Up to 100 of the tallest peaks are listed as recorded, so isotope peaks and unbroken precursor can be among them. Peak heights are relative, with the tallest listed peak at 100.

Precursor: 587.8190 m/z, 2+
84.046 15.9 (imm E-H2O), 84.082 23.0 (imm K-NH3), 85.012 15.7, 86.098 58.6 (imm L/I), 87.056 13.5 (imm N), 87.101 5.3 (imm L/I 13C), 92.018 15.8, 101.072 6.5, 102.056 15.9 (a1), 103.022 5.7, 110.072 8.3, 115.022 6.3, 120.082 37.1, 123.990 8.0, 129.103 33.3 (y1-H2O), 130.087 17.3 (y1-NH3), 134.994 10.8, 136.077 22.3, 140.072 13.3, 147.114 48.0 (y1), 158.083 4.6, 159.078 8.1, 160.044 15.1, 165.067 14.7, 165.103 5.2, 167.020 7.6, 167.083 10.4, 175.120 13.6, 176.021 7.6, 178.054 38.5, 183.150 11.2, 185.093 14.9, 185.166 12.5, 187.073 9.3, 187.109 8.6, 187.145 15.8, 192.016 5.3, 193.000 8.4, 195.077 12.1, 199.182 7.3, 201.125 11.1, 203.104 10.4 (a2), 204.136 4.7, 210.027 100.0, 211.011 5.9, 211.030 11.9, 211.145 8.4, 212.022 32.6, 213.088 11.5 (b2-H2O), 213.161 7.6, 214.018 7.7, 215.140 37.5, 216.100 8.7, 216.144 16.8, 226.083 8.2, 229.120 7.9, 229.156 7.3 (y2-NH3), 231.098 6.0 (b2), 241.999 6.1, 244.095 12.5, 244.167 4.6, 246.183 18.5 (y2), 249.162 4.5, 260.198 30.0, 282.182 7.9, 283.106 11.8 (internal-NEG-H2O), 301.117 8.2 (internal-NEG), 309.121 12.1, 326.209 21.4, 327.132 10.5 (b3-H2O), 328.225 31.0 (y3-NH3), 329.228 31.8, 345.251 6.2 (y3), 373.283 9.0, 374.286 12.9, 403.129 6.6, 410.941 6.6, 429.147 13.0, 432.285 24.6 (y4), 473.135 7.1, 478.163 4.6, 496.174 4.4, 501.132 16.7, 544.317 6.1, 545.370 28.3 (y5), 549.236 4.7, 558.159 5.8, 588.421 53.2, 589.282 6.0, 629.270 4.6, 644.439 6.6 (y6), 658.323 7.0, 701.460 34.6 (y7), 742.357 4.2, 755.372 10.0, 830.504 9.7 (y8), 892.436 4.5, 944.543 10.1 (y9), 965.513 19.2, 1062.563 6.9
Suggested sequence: ETNEGVLSVVK
Conf.: very strong, 99%
PTMs: none
Molecular formula: C50H87N13O19
Error: -0.6 ppm
Source protein: Desmocollin-3 (DSC3, Q14574)
Taxon: Homo sapiens

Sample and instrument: organism=Homo sapiens. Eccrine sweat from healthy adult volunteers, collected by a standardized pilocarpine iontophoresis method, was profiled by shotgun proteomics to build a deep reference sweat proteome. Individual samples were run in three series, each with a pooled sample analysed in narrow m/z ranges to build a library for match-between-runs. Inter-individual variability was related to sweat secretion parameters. Sample conditions: material: eccrine sweat; clinical group: healthy. Digestion: trypsin. These spectra were measured on Q Exactive Plus. The software merged each recognised isotope cluster into one peak at charge 1.